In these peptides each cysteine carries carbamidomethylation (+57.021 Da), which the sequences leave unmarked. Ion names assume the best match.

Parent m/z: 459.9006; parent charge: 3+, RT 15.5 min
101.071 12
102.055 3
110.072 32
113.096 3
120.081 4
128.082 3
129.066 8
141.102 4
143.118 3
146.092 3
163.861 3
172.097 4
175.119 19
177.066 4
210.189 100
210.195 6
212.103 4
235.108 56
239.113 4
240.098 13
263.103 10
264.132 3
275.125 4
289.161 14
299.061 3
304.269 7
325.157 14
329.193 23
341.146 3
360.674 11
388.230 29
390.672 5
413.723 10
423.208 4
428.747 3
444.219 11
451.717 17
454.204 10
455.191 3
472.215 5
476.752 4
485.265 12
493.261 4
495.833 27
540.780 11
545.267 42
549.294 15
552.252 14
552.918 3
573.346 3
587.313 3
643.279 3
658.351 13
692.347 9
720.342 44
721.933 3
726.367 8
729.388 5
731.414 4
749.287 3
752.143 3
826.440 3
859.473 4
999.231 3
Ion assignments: y1 +R at 175.119; y3 +GP at 329.193; y4 +N(deam) at 444.219; y5 +T at 545.267; y6 +I at 658.351; y7 +A at 729.388; y8 +P at 826.440; y8^2+ at 413.723; b3 +RHE at 423.208; b4 +E at 552.252; b5^2+ +P at 325.157; b6 +A at 720.342; b6^2+ at 360.674; y5-18^2+ at 264.132; a6 at 692.347; E immonium at 102.055; H immonium at 110.072
ID: RHEEPAITN(deam)GPR - near certain, 99%
Modified residues: deamidation on N9; Molecular formula: C57H92N20O20; Precursor error: +0.2 ppm; Share of listed intensity explained: 36%; Cleavages seen: 8 of 11; Species: Homo sapiens; Precursor neutral mass: 1376.680 Da; Stretches of unproven order: R1-E3, G10-P11

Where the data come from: Organism(s): Homo sapiens. Recorded for this sample: strain: U2OS; material: cells; extract: SUMO-modified peptides enriched; method: Q Exactive HF, fractionated; fraction: fraction 2. Proteins were cut into peptides with trypsin. The technique used to fragment the peptides was HCD.